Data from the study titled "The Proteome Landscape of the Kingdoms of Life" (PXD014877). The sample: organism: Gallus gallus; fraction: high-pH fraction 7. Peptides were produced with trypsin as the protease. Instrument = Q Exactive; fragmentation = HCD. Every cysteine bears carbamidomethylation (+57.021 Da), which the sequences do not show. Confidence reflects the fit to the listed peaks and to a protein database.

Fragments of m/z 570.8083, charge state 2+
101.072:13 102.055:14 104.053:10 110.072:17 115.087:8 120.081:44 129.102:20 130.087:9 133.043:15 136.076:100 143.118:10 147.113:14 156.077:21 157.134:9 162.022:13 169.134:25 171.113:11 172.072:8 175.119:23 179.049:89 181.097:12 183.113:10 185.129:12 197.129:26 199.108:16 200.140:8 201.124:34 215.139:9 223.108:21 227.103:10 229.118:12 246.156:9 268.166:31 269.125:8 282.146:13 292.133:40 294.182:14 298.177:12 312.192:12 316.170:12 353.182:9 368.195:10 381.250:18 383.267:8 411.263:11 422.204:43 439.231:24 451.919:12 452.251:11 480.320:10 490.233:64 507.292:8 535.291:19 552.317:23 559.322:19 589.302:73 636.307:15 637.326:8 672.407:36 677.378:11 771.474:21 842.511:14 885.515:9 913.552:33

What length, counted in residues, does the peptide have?
The peptide has 11 residues.

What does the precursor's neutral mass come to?
1139.602 Da [(m/z − 1.00728) × 2].

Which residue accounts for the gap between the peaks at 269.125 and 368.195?
Between the peaks lies a gap of 99.070, matching valine (V), for which the residue mass is 99.068.

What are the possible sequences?
GNPVAIVPTLC
How sure: 99%
Alternative assignments: none close

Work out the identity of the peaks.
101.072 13 n/a
102.055 14 n/a
104.053 10 n/a
110.072 17 n/a
115.087 8 n/a
120.081 44 n/a
129.102 20 n/a
130.087 9 n/a
133.043 15 immonium C(cam)
136.076 100 n/a
143.118 10 n/a
147.113 14 n/a
156.077 21 n/a
157.134 9 n/a
162.022 13 n/a
169.134 25 n/a
171.113 11 n/a
172.072 8 b2
175.119 23 n/a
179.049 89 y1
181.097 12 n/a
183.113 10 n/a
185.129 12 n/a
197.129 26 n/a
199.108 16 n/a
200.140 8 n/a
201.124 34 n/a
215.139 9 n/a
223.108 21 n/a
227.103 10 n/a
229.118 12 n/a
246.156 9 n/a
268.166 31 int PVA
269.125 8 b3
282.146 13 n/a
292.133 40 y2
294.182 14 int PTL-H2O
298.177 12 int VPT
312.192 12 int PTL
316.170 12 n/a
353.182 9 n/a
368.195 10 b4
381.250 18 int PVAI
383.267 8 int VAIV
411.263 11 int IVPT
422.204 43 b5-NH3
439.231 24 b5
451.919 12 n/a
452.251 11 n/a
480.320 10 int PVAIV
490.233 64 y4
507.292 8 n/a
535.291 19 b6-NH3
552.317 23 b6
559.322 19 n/a
589.302 73 y5
636.307 15 n/a
637.326 8 n/a
672.407 36 n/a
677.378 11 n/a
771.474 21 n/a
842.511 14 n/a
885.515 9 n/a
913.552 33 n/a

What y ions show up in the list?
y1, y2, y4 and y5.

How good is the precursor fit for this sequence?
Error in ppm: +1.0 (calculated m/z 570.8077).

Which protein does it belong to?
Sorting nexin 20 (SNX20, A0A8V0ZSH7, Gallus gallus), residues 233 to 243.

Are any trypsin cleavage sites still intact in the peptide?
No.